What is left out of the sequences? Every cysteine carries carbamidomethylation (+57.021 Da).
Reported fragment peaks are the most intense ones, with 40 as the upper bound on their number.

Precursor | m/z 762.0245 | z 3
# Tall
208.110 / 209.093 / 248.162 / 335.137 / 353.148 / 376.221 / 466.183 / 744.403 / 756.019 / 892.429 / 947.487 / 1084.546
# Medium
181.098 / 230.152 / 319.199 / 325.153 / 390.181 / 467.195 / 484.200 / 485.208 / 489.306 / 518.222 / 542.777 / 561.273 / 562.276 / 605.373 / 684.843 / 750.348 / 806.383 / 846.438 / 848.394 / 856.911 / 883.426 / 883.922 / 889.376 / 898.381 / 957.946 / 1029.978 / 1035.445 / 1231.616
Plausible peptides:
#1 QPGSMATNEHFHTNNEIGATK [very strong, 99%]
Mods: none
Molecular formula: C95H146N30O34S
Theoretical neutral mass: 2283.0338 Da
Intensity explained: 63%
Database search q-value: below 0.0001
Protein: Vitelline membrane protein P90 (vmp90, R4I4E8)
Organism: Bombyx mori
Residues whose order the peaks leave open: Q1-P2, G3-S4, N8-E9, N14-E16, T20-K21
Ions assigned: 353.148 [b4-17], 209.093 [b2-17], 376.221 [y4], 892.429 [y16(2+)], 248.162 [y2], 1084.546 [y10], 208.110 [b2-18], 947.487 [y9], 756.019 [prec-18(3+)], 856.911 [y15(2+)], 898.381 [b16(2+)], 1231.616 [y11], 489.306 [y5], 889.376 [b16-18(2+)], 883.922 [y16-17(2+)], 1029.978 [y19(2+)], 518.222 [b10-18(2+)], 957.946 [y17(2+)], 846.438 [y8], 230.152 [y2-18], 883.426 [y16-18(2+)], 1035.445 [b10-18], 542.777 [y10(2+)], 319.199 [y3], 684.843 [y12(2+)], 806.383 [y14(2+)], 848.394 [y15-17(2+)]

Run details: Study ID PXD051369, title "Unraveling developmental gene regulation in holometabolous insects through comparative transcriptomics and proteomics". This sample is of Bombyx mori origin. Developmental time course of the silkworm Bombyx mori covering egg, larval, pupal and adult stages, profiled by paired proteomics and 3' RNA-seq from the same whole-animal samples. Five pooled replicates per timepoint were measured by label-free single-shot proteomics to characterise stage-specific protein dynamics and compare them with transcripts and with Drosophila melanogaster. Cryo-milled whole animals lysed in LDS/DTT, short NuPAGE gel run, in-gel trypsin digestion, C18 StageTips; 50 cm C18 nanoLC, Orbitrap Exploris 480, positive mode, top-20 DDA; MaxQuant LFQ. Recorded for this sample: material: whole animal; time: egg, freshly laid (white); stage: egg. Digestion enzyme: trypsin. Run on Orbitrap Exploris 480, fragmented with HCD.